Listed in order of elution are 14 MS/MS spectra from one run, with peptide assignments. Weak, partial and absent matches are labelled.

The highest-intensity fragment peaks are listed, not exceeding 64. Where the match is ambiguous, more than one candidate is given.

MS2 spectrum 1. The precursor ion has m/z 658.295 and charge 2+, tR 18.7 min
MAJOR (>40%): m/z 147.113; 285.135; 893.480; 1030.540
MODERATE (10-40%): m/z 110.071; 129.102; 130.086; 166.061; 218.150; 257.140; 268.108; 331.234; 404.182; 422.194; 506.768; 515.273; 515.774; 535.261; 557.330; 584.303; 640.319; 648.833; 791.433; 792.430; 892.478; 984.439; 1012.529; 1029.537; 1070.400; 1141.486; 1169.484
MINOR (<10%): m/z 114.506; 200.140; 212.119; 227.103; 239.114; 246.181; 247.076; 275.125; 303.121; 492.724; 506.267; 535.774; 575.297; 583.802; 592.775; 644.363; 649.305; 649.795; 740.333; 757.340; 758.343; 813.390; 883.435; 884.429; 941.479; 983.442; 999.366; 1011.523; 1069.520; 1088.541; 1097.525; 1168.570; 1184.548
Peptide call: MDSTANEVEAVK with a sodium ion in place of a proton (+21.982 Da); the site is not settled (about even, 40%) or other (about even, 60%)
Measured neutral mass: 1314.575 Da
Peak identities:
- 147.113: y1+
- 246.181: y2+
- 1069.520: y10+
- 535.261: y10++
- 1184.548: y11+
- 592.775: y11++
- 247.076: b2+
- 999.366: b9+
- 1070.400: b10+
- 1169.484: b11+
- 129.102: y1-H2O+
- 130.086: y1-NH3+
- 1141.486: a11+

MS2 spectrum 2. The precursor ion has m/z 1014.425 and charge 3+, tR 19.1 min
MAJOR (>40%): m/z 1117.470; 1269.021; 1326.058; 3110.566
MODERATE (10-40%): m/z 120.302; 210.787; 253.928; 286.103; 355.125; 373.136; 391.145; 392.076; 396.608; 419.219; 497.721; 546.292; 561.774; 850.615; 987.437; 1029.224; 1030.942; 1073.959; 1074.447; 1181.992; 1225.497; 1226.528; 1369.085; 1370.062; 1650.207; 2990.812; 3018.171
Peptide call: DSTSLSSESSSSSSESEEDVGEYQPHHR at M+1 (highly likely, 90%)
Molecular formula: C120H182N36O57; Measured neutral mass: 3040.253 Da (M+1 peak)
Peak identities:
- 546.292: y4+
- 561.774: y9++
- 1073.959: y19++
- 1117.470: y20++
- 1181.992: y21++
- 1225.497: y22++
- 1269.021: y23++
- 1369.085: y25++
- 391.145: b4+
- 286.103: b3-H2O+
- 373.136: b4-H2O+

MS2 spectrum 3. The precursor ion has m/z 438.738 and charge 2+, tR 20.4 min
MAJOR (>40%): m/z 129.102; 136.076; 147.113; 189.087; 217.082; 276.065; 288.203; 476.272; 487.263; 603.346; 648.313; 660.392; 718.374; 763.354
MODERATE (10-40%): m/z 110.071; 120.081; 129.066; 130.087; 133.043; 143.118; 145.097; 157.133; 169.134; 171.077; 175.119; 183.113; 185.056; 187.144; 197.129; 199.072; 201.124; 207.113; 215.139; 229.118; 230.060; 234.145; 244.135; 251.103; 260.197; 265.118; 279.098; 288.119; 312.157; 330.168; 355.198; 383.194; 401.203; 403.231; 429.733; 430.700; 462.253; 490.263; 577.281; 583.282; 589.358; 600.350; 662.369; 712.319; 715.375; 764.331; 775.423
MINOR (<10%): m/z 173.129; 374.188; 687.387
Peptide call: TN[Deamidated]AISEIK (almost certain, 99%)
Molecular formula: C37H65N9O15; Measured neutral mass: 875.461 Da
Peak identities:
- 147.113: y1+
- 260.197: y2+
- 476.272: y4+
- 589.358: y5+
- 660.392: y6+
- 775.423: y7+
- 217.082: b2+
- 288.119: b3+
- 401.203: b4+
- 129.102: y1-H2O+
- 130.087: y1-NH3+
- 199.072: b2-H2O+
- 383.194: b4-H2O+
- 189.087: a2+
- 429.733: precursor-H2O++
- 312.157: int. ISE-H2O
- 330.168: int. ISE

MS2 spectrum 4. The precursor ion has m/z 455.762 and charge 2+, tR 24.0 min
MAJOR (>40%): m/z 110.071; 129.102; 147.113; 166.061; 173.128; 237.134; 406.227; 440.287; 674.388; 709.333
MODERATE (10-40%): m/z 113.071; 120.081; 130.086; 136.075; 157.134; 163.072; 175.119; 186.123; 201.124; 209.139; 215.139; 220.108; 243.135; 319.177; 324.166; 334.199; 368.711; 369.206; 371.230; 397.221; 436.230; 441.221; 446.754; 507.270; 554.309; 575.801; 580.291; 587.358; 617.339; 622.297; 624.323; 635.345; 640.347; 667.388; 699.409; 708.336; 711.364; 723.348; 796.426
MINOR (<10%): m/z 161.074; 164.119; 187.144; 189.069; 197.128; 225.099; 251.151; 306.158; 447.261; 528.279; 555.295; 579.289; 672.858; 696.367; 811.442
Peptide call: VHSFPT[Dehydrated]LK (highly likely, 85%) or other (less likely, 15%)
Molecular formula: C44H67N11O10; Measured neutral mass: 909.509 Da
Peak identities:
- 147.113: y1+
- 440.287: y4+
- 587.358: y5+
- 674.388: y6+
- 811.442: y7+
- 406.227: y7++
- 237.134: b2+
- 324.166: b3+
- 129.102: y1-H2O+
- 130.086: y1-NH3+
- 397.221: y7-H2O++
- 306.158: b3-H2O+
- 209.139: a2+
- 446.754: precursor-H2O++
- 110.071: H immonium
- 120.081: F immonium

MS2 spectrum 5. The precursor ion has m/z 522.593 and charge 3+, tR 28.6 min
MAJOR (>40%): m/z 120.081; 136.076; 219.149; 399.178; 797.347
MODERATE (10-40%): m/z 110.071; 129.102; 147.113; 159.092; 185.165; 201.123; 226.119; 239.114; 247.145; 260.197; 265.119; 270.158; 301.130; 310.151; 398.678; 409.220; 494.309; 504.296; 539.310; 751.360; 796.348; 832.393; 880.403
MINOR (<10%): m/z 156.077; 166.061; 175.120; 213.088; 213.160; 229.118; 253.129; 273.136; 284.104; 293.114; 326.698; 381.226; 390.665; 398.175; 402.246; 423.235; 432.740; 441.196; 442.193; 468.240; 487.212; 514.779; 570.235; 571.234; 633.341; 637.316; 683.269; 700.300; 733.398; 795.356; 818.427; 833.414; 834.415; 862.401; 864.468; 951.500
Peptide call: YHWQSPDIHQVR (highly likely, 95%)
Molecular formula: C71H100N22O19; Measured neutral mass: 1564.757 Da
Peak identities:
- 175.120: y1+
- 402.246: y3+
- 539.310: y4+
- 270.158: y4++
- 326.698: y5++
- 864.468: y7+
- 432.740: y7++
- 951.500: y8+
- 468.240: y11+++
- 301.130: b2+
- 487.212: b3+
- 273.136: a2+
- 110.071: H immonium
- 136.076: Y immonium
- 159.092: W immonium

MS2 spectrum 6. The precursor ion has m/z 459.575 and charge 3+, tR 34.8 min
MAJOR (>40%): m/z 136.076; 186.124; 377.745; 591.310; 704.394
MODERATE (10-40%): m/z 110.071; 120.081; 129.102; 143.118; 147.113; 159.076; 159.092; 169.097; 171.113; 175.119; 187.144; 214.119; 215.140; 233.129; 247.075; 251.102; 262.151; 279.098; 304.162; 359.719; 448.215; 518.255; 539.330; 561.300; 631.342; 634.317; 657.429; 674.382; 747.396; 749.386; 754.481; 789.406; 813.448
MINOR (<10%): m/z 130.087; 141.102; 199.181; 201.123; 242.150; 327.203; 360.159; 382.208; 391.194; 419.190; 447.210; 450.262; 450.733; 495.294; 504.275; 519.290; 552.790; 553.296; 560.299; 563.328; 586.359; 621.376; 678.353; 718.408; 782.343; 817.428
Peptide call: AHTHLWLVDER (highly likely, 90%)
Molecular formula: C62H93N19O17; Measured neutral mass: 1375.703 Da
Peak identities:
- 175.119: y1+
- 304.162: y2+
- 419.190: y3+
- 518.255: y4+
- 631.342: y5+
- 817.428: y6+
- 447.210: b4+
- 560.299: b5+
- 110.071: H immonium
- 159.092: W immonium

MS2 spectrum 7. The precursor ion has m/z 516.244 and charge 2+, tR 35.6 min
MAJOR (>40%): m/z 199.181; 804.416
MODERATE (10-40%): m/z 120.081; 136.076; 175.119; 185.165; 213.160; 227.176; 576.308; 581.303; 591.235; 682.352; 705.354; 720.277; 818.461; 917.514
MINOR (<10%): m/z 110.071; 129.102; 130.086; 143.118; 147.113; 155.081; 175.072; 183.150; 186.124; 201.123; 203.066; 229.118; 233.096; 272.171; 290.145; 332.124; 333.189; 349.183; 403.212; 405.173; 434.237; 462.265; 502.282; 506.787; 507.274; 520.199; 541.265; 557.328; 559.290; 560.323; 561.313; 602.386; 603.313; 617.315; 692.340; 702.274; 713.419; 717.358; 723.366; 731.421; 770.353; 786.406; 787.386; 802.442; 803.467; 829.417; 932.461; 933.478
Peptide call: DSFTFTASR (highly likely, 90%)
Molecular formula: C45H66N12O16; Measured neutral mass: 1030.473 Da
Peak identities:
- 175.119: y1+
- 333.189: y3+
- 434.237: y4+
- 581.303: y5+
- 682.352: y6+
- 829.417: y7+
- 203.066: b2+
- 332.124: b3-H2O+
- 175.072: a2+
- 120.081: F immonium

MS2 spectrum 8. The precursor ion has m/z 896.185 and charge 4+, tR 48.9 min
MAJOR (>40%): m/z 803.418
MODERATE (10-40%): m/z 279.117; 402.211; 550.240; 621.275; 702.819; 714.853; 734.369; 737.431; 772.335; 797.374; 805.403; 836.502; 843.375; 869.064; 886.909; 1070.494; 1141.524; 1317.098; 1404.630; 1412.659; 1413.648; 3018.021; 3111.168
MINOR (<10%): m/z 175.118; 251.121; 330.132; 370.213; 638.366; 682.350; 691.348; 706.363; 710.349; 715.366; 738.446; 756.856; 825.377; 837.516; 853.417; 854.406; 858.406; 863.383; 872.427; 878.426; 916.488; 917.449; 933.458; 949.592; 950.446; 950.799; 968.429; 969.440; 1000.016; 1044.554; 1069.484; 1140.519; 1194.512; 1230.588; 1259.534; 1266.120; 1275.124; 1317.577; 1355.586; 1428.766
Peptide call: KNNPAIVVIGNN[Deamidated]GQINYDHQNDGATQALASC[Carbamidomethyl]QR (less likely, 35%) or KNNPAIVVIGNNGQINYDHQN[Deamidated]DGATQALASC[Carbamidomethyl]QR (less likely, 35%) or KNNPAIVVIGN[Deamidated]NGQINYDHQNDGATQALASC[Carbamidomethyl]QR (less likely, 5%) or KNNPAIVVIGNNGQIN[Deamidated]YDHQNDGATQALASC[Carbamidomethyl]QR (less likely, 5%) or other (less likely, 20%)
Localization is not certain.
Measured neutral mass: 3580.711 Da
Peak identities, assuming the first:
- 175.118: y1+
- 550.240: y4+
- 621.275: y5+
- 734.369: y6+
- 805.403: y7+
- 933.458: y8+
- 1317.098: y24++
- 638.366: b6+
- 737.431: b7+
- 836.502: b8+
- 949.592: b9+
- 1230.588: b23-NH3++
- 1266.120: b24-NH3++

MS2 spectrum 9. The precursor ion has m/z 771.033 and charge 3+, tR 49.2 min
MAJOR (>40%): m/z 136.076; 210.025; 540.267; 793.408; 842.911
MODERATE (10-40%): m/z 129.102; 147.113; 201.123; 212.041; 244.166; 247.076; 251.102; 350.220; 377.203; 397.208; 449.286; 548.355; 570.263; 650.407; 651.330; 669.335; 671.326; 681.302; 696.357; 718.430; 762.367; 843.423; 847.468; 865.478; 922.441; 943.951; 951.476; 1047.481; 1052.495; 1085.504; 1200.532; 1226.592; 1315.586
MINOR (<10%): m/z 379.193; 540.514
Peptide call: VIHVVTSEMDN[Deamidated]YEPGVYTEK (almost certain, 98%)
Molecular formula: C102H155N23O36S; Measured neutral mass: 2310.077 Da
Peak identities:
- 147.113: y1+
- 377.203: y3+
- 540.267: y4+
- 696.357: y6+
- 793.408: y7+
- 397.208: y7++
- 922.441: y8+
- 1085.504: y9+
- 1200.532: y10+
- 1315.586: y11+
- 350.220: b3+
- 449.286: b4+
- 548.355: b5+
- 865.478: b8+
- 129.102: y1-H2O+
- 718.430: b7-H2O+
- 847.468: b8-H2O+
- 201.123: int. VT
- 247.076: int. MD
- 136.076: Y immonium

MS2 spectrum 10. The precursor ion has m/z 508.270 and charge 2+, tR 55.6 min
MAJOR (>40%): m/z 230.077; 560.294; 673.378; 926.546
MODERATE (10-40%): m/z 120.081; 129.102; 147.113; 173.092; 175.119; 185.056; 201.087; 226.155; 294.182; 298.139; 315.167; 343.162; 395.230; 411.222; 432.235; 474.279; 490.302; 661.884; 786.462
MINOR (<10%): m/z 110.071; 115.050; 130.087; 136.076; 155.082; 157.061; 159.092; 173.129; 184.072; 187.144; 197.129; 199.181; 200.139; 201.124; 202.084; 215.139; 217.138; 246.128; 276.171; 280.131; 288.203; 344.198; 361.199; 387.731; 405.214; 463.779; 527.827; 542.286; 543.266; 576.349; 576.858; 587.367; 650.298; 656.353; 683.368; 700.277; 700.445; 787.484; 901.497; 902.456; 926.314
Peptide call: NN[Deamidated]IIQAWR (highly likely, 90%) or N[Deamidated]NIIQAWR (less likely, 10%)
Localization is not certain.
Molecular formula: C45H70N14O13; Measured neutral mass: 1014.525 Da
Peak identities, assuming the first:
- 175.119: y1+
- 361.199: y2+
- 432.235: y3+
- 560.294: y4+
- 673.378: y5+
- 786.462: y6+
- 901.497: y7+
- 230.077: b2+
- 343.162: b3+
- 542.286: y4-H2O+
- 543.266: y4-NH3+
- 656.353: y5-NH3+
- 202.084: a2+
- 315.167: a3+
- 159.092: W immonium

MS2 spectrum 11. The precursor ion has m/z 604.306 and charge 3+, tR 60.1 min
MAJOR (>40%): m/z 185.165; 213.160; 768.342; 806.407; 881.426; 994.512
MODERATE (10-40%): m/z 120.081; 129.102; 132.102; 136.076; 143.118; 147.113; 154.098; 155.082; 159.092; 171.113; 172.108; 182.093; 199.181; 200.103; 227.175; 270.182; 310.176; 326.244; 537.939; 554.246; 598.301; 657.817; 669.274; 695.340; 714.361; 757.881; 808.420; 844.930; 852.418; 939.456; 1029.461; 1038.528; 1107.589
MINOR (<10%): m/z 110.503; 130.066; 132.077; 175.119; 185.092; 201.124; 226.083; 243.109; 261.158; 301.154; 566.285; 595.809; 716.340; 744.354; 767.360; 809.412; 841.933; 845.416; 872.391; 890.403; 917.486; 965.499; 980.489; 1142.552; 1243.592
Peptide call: QAPSIATIGSTC[Carbamidomethyl]DLNLK + a sodium ion in place of a proton (+21.982 Da) (site open) (highly likely, 90%)
Measured neutral mass: 1809.896 Da
Peak identities:
- 147.113: y1+
- 1029.461: y9+
- 1142.552: y10+
- 1243.592: y11+
- 657.817: y12++
- 714.361: y13++
- 757.881: y14++
- 806.407: y15++
- 537.939: y15+++
- 841.933: y16++
- 200.103: b2+
- 129.102: y1-H2O+
- 182.093: b2-H2O+
- 172.108: a2+
- 598.301: precursor-H2O+++

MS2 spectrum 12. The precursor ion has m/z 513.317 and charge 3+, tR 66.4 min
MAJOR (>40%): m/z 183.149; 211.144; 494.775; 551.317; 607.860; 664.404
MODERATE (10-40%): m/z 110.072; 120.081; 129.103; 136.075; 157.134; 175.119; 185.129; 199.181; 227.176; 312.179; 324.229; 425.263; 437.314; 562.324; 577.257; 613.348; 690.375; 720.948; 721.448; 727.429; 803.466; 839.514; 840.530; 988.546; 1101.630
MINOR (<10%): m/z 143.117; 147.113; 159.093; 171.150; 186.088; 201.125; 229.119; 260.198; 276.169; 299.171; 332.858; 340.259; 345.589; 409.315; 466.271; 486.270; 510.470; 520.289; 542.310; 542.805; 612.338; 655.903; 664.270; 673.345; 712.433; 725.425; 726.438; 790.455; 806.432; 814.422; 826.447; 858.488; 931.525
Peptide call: PLLLLGQLQHLHR (almost certain, 99%)
Molecular formula: C71H120N22O16; Measured neutral mass: 1536.929 Da
Peak identities:
- 175.119: y1+
- 312.179: y2+
- 425.263: y3+
- 562.324: y4+
- 690.375: y5+
- 803.466: y6+
- 931.525: y7+
- 466.271: y7++
- 988.546: y8+
- 494.775: y8++
- 1101.630: y9+
- 551.317: y9++
- 607.860: y10++
- 664.404: y11++
- 720.948: y12++
- 211.144: b2+
- 324.229: b3+
- 437.314: b4+
- 542.805: y9-NH3++
- 712.433: y12-NH3++
- 183.149: a2+
- 186.088: int. GQ
- 199.181: int. LL-CO
- 227.176: int. LL
- 299.171: int. LGQ
- 340.259: int. LLL
- 110.072: H immonium
- 721.448: y12++ 13C

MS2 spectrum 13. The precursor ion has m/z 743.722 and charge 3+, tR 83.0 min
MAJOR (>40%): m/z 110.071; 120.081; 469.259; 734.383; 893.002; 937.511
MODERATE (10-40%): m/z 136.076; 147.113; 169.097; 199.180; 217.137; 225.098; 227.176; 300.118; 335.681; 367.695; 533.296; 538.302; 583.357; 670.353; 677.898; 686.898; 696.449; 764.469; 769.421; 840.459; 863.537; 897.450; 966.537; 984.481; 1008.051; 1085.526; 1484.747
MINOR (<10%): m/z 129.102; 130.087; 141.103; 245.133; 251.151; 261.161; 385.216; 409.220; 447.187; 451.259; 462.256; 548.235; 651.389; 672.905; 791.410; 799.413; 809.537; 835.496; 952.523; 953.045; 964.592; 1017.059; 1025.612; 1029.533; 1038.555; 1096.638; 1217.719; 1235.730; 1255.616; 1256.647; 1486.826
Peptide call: unidentified
Measured neutral mass: 2228.144 Da

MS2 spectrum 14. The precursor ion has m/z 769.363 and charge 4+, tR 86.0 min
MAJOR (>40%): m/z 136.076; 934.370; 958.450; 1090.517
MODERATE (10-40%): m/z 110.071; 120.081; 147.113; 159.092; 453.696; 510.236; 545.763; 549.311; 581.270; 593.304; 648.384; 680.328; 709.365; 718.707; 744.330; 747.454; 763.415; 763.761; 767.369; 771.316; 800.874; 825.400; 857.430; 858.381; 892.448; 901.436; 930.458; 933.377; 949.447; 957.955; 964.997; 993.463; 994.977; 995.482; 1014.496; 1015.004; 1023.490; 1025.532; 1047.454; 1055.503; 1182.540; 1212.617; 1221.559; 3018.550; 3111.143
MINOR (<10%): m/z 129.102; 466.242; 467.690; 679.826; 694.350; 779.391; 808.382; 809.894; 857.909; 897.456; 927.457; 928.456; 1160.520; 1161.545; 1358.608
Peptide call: AN[Deamidated]DHQGFYLLNSIIEHMPPESVDQYR (highly likely, 85%) or ANDHQ[Deamidated]GFYLLNSIIEHMPPESVDQYR (less likely, 5%)
Localization is not certain.
Molecular formula: C136H200N36O44S; Measured neutral mass: 3073.423 Da
Peak identities, assuming the first:
- 466.242: y3+
- 581.270: y4+
- 680.328: y5+
- 767.369: y6+
- 993.463: y8+
- 1090.517: y9+
- 545.763: y9++
- 1221.559: y10+
- 1358.608: y11+
- 744.330: y12++
- 800.874: y13++
- 857.430: y14++
- 957.955: y16++
- 1014.496: y17++
- 771.316: b7+
- 934.370: b8+
- 467.690: b8++
- 1047.454: b9+
- 927.457: b16++
- 949.447: y16-NH3++
- 110.071: H immonium
- 120.081: F immonium
- 136.076: Y immonium
- 958.450: y16++ 13C
- 1015.004: y17++ 13C

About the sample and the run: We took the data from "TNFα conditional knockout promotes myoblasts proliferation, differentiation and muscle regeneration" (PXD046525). The sample derives from Mus musculus. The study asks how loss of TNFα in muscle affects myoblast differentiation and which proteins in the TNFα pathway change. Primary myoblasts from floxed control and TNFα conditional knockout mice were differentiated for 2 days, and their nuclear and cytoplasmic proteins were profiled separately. Experimental condition: material: primary myoblasts; genotype: floxed control (Tnf flox); time: 2 days differentiation; extract: cytoplasmic protein fraction. Proteins were digested with trypsin. The instrument in this experiment was Orbitrap Exploris 480; ions were fragmented by HCD.